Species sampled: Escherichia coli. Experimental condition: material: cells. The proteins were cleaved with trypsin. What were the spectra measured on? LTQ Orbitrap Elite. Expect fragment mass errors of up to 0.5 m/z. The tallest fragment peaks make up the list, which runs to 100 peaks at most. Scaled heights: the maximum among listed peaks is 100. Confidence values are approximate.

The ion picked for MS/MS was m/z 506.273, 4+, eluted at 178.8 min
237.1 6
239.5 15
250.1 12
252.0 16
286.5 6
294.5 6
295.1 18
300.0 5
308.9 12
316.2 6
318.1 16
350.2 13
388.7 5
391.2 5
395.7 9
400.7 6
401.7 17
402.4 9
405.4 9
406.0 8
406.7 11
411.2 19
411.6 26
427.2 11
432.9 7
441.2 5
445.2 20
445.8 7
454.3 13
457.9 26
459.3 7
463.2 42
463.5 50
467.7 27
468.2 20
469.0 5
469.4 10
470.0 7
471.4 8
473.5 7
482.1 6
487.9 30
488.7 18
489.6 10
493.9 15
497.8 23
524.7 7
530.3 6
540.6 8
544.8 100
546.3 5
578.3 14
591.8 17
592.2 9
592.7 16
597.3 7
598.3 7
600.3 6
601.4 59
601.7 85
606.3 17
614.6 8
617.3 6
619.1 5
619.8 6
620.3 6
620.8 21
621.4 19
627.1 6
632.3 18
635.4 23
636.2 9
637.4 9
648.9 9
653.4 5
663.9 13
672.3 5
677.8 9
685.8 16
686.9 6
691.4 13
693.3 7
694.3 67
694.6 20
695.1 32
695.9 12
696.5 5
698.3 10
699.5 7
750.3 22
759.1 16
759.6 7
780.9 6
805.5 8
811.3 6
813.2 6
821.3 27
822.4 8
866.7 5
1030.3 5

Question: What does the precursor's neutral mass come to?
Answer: 2021.063 Da, from (m/z − 1.00728) × 4.

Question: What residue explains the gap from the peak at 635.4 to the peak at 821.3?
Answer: The residue mass of tryptophan (W) is 186.1, which matches the gap of 185.9.

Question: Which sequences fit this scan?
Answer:
#1 YKTIEWLNYIATELHK: confident

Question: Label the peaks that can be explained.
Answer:
mz,ion
463.5,y11³⁺
467.7,b7²⁺
487.9,y8²⁺
524.7,b8²⁺
544.8,y9²⁺
601.7,y10²⁺
606.3,b9²⁺
617.3,b5-H2O
635.4,b5
694.3,y11²⁺
698.3,y6
759.1,y12²⁺
821.3,b6
822.4,b6 isotope

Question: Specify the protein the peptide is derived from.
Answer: Glutathione S-transferase GstA (gstA, P0A9D3), residues 92 to 107.

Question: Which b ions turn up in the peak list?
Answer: b5, b6, b7, b8 and b9.

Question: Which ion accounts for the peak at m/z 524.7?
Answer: The peak at m/z 524.7 belongs to b8²⁺, i.e. the first 8 residues (YKTIEWLN), charge 2+.